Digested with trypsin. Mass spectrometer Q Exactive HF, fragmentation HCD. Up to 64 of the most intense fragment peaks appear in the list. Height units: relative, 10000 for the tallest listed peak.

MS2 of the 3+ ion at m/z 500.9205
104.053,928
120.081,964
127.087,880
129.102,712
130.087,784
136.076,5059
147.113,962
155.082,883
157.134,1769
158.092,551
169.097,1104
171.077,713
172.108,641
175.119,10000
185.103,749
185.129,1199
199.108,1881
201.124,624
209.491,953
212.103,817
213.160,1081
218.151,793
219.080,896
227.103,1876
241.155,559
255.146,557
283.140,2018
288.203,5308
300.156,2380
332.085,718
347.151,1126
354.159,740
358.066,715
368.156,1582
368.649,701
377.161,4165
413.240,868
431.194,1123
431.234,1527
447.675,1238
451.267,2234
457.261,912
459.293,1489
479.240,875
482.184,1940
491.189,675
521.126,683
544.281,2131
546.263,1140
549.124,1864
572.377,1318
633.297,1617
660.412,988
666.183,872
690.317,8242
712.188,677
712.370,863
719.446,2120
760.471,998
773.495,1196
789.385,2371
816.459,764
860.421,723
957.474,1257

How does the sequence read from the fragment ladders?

The precursor ion at m/z 500.9205 carries charge 3+, so its neutral mass is 1499.740 Da.

y series, C-terminal end first, starting from the mass of water plus a proton (19.018):
y1 175.119: +156.101 = R
y3 431.234: +256.115 = tentatively Q + Q
y4 546.263: +115.029 = D
y5 633.297: +87.034 = S
y6 690.317: +57.020 = G
y7 789.385: +99.068 = V
y8 860.421: +71.036 = A
y9 957.474: +97.053 = P
Last y -> MH+ (whole peptide): 543.27 = an open gap

b ladder, starting at 1.007 for a proton, read from the N-terminus:
b2 185.129: +184.122 = a gap consistent with A + L/I
b3 300.156: +115.027 = D
b4 413.240: +113.084 = L/I
b5 544.281: +131.041 = M
b7 712.370: +168.089 = a gap consistent with A + P

Result: [gap 184.122]DLMPAVGSD[gap 256.115]R, incomplete where a mass is shown. Any L could be I.

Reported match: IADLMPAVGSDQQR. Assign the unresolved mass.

IA accounts for the 184.122 gap (calc. 184.121).
QQ accounts for the 256.115 gap (calc. 256.117).
The whole peptide comes to 1499.740 Da, against 1499.740 measured.

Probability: 0.99
Fragment ions: imm M 104.053; a2 157.134; y1-NH3 158.092; y1 175.119; b2 185.129; b3 300.156; b4 413.240; internal-ADLM 431.194; y3 431.234; y9^2 479.240; b5 544.281; y4 546.263; y5 633.297; y6 690.317; b7 712.370; y7 789.385; y8 860.421; y9 957.474